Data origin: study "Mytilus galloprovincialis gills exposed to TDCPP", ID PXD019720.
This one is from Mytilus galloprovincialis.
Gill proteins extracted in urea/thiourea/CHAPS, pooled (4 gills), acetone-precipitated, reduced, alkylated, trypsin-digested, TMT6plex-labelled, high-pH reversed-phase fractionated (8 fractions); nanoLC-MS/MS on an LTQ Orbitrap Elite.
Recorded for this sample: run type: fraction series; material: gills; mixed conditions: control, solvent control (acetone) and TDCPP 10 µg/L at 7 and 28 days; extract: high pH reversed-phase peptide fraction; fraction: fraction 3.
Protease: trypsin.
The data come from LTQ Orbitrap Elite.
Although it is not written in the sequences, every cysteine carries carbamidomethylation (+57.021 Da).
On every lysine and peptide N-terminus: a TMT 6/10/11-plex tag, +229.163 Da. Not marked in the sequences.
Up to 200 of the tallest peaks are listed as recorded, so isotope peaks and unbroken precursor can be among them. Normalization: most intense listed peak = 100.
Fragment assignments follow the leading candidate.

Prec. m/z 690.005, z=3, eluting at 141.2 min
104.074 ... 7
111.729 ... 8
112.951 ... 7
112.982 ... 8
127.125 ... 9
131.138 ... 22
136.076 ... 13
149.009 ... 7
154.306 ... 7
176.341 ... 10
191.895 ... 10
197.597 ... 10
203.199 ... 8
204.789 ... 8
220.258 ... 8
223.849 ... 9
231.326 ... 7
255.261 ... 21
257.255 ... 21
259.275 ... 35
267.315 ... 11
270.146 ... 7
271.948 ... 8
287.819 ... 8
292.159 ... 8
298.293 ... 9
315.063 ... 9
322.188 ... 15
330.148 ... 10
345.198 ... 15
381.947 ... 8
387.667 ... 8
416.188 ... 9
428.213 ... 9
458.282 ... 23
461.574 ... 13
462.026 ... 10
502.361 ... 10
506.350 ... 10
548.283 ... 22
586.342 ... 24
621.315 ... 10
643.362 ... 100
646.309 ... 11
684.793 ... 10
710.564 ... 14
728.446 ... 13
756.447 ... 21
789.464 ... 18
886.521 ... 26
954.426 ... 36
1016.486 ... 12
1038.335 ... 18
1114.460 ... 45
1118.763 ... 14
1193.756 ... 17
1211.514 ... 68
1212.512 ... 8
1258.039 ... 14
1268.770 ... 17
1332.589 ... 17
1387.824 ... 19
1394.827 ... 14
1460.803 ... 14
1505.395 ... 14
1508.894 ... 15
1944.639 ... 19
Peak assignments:
- 322.188: y2
- 548.283: y4
- 954.426: y7
- 1114.460: y8
- 1211.514: y9
- 345.198: b1
- 458.282: b2
- 586.342: b3
- 643.362: b4
- 756.447: b5
- 728.446: a5
- 136.076: imm(Y)
- 127.125: reporter
- 131.138: reporter
- 1212.512: y9 isotope
Top hit: DIQGLTPCYNEPEFR, probability 99%
Chemical formula: C88[13C]4H139N22[15N]O29S; Calculated monoisotopic mass: 2066.9934 Da; Share of listed intensity explained: 41%; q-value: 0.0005; Source protein: Uncharacterized protein (MGAL_10B007154, A0A8B6E653); Position in protein: 99-113; Precursor neutral mass: 2066.993 Da; Order not shown by the fragments: Y9-E11, P12-E13, F14-R15